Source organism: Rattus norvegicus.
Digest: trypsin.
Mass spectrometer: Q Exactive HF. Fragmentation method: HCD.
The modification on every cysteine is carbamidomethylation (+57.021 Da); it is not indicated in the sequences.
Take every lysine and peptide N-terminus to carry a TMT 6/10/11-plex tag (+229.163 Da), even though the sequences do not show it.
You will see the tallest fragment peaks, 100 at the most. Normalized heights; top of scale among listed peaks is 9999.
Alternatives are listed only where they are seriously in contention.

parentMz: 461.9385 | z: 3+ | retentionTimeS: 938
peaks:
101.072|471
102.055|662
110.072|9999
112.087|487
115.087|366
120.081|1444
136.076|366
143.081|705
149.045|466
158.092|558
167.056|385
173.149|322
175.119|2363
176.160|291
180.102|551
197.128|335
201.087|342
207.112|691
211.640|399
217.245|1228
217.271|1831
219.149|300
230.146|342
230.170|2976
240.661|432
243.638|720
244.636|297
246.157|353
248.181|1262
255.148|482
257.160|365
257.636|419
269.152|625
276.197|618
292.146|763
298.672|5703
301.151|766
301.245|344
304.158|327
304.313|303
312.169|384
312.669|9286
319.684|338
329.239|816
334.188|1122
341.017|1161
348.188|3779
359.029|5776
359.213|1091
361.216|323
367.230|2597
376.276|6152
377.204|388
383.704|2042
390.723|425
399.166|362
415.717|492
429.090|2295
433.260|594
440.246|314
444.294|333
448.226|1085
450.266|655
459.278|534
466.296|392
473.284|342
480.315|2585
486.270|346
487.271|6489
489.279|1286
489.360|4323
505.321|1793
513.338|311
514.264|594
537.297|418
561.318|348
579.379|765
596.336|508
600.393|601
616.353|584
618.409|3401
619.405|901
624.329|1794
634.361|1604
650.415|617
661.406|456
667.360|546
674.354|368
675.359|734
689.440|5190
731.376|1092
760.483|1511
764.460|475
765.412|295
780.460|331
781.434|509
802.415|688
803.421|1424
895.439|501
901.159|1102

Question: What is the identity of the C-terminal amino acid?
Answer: K = lysine.

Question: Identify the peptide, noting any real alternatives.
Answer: EQHAAELK
Estimated probability: 99%

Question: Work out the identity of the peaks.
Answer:
ion	m/z
y1 +K	376.276
y2 +L	489.360
y3 +E	618.409
y4 +A	689.440
y5 +A	760.483
b1 +E	359.213
b2 +Q	487.271
b3 +H	624.329
b3^2	312.669
b4^2 +A	348.188
b5^2 +A	383.704
b6 +E	895.439
b6^2	448.226
y3-H2O	600.393
b3-NH3^2	304.158
a2	459.278
a3	596.336
int(AA-CO)	115.087
int(AA)	143.081
int(AE)	201.087
Q immonium	101.072
E immonium	102.055
H immonium	110.072
intact tag	230.170
Apparently also in the isolation window: HLVAGGGAGAVSR, charge 3, m/z 460.94; its peaks: y1 175.119, b2 480.315, y5 489.279, b3 579.379, b4 650.415, y8 674.354, y9 731.376, b6 764.460, y10 802.415